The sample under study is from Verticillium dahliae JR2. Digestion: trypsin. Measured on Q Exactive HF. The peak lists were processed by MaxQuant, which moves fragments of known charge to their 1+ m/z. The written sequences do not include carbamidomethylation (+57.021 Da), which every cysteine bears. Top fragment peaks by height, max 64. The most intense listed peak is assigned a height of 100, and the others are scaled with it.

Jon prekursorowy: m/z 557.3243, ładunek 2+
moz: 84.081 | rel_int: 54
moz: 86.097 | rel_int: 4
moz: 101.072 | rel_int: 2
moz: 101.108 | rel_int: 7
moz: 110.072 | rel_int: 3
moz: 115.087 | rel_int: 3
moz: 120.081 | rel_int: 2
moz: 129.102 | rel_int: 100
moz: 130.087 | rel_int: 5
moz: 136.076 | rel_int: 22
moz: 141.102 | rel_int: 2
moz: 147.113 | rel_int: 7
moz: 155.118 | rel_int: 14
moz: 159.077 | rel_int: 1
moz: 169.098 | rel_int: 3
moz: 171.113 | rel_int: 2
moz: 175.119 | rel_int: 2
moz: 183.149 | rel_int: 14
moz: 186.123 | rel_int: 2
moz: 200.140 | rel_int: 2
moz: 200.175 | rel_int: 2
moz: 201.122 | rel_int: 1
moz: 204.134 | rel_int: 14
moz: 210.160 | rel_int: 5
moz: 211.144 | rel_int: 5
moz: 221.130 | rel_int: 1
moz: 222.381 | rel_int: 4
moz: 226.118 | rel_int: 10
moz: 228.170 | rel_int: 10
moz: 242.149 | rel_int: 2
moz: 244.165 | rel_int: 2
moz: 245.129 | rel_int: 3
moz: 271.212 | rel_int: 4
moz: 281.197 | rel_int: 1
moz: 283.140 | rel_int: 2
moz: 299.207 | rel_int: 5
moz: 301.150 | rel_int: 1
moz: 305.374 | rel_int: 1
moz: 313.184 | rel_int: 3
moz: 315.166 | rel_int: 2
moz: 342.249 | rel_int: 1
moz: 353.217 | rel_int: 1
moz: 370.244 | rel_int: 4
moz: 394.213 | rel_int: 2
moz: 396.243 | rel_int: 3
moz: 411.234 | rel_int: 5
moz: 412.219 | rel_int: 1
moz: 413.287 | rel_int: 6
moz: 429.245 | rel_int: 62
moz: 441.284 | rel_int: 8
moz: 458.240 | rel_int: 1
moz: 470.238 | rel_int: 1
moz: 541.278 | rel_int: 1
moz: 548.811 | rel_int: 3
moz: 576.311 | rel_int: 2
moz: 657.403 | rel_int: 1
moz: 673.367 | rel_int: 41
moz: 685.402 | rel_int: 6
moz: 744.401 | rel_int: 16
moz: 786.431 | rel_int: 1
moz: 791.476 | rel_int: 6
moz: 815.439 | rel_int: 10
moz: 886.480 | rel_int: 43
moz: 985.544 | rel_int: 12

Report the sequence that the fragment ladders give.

Precursor m/z = 557.3243, charge = 2+, neutral mass = 1112.634 Da.

Stepping through the y ions from the C-terminus, beginning from water plus a proton (19.018):
y1 147.113: +128.095 = K
y2 204.134: +57.021 = G
y4 429.245: +225.111 = possibly P + Q (order not shown)
y5 576.311: +147.066 = F
y6 673.367: +97.056 = P
y7 744.401: +71.034 = A
y8 815.439: +71.038 = A
y9 886.480: +71.041 = A
y10 985.544: +99.064 = V
Remaining mass between the last y ion and MH+: 128.10 = K

The b series is read from the N-terminus and starts from a proton (1.007):
b2 228.170: +227.163 = possibly K + V (order not shown)
b3 299.207: +71.037 = A
b4 370.244: +71.037 = A
b5 441.284: +71.040 = A
b7 685.402: +244.118 = possibly F + P, or L/I + M (order not shown)

Partial sequence: KVAAAPF[225.111]GK.

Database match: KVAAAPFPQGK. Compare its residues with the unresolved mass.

225.111: PQ, 225.111 by calculation
The peptide's calculated mass is 1112.634 Da.

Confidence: high
Fragment annotation: 84.081 (K-17 immonium) | 101.072 (Q immonium) | 101.108 (a1) | 120.081 (F immonium) | 129.102 (y1-18) | 130.087 (y1-17) | 141.102 (internal AP-28) | 147.113 (y1) | 169.098 (internal AP) | 171.113 (internal VA) | 186.123 (y2-18) | 200.175 (a2) | 204.134 (y2) | 210.160 (b2-18) | 211.144 (b2-17) | 226.118 (internal PQ) | 228.170 (b2) | 242.149 (internal VAA) | 245.129 (internal PF) | 271.212 (a3) | 281.197 (b3-18) | 283.140 (internal PQG) | 299.207 (b3) | 313.184 (internal VAAA) | 315.166 (y3-17) | 342.249 (a4) | 353.217 (b4-17) | 370.244 (b4) | 411.234 (y4-18) | 412.219 (y4-17) | 413.287 (a5) | 429.245 (y4) | 441.284 (b5) | 470.238 (internal PFPQ) | 548.811 (precursor-17^2) | 576.311 (y5) | 657.403 (a7) | 673.367 (y6) | 685.402 (b7) | 744.401 (y7) | 815.439 (y8) | 886.480 (y9) | 985.544 (y10)